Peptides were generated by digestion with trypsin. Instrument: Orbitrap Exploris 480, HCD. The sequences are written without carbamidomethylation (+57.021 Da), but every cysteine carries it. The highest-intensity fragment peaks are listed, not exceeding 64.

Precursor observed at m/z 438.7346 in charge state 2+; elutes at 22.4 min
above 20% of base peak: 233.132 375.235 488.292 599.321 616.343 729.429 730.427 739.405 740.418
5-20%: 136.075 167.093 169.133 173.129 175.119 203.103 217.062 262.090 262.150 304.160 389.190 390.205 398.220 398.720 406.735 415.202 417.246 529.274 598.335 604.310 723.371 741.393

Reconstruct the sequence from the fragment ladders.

The uncharged mass of the precursor at m/z 438.7346 (2+) is 875.455 Da.

From the C-terminus, the y series, with water plus one proton (19.018) as its origin:
y1 175.119: +156.101 = R
y2 304.160: +129.041 = E
y3 417.246: +113.086 = L/I
y4 488.292: +71.046 = A
y5 616.343: +128.051 = Q
y6 729.429: +113.086 = L/I
From the last y ion to the intact peptide (MH+): 147.03 = M(+15.99)

The peptide M(+15.99)LQALER is the match, with a theoretical mass of 875.453 Da. The mass differences alone cannot distinguish L from I.

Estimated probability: 0.99
Peak labels: 616.343: y5 | 488.292: y4 | 233.132: a2 | 599.321: y5-NH3 | 729.429: y6 | 175.119: y1 | 598.335: y5-H2O | 406.735: prec-CH4SO²⁺ | 417.246: y3 | 304.160: y2 | 389.190: b3